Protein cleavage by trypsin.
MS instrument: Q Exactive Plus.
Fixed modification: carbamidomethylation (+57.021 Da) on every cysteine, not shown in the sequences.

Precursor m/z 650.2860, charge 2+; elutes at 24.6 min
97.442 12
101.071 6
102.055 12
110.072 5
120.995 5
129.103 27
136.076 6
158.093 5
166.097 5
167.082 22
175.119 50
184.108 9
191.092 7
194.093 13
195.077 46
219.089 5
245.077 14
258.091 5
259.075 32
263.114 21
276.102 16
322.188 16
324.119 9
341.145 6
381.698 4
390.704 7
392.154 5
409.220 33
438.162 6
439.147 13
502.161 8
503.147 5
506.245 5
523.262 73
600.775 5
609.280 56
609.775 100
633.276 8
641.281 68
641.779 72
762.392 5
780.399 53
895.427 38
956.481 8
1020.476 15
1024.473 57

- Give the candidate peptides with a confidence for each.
  QM[+15.9949]EDEKNSFR
How sure: very high
Could also be: none in contention

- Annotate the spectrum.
  523.262 (y4), 641.779 (p-17^2), 641.281 (p-18^2), 1024.473 (y8), 780.399 (y6), 175.119 (y1), 895.427 (y7), 409.220 (y3), 259.075 (b2-17), 276.102 (b2), 322.188 (y2), 245.077 (int. ED), 102.055 (imm E), 502.161 (b4-18), 390.704 (y6^2), 101.071 (a1), 341.145 (b3-64), 258.091 (b2-18), 158.093 (y1-17), 503.147 (b4-17), 762.392 (y6-18), 381.698 (y6-18^2)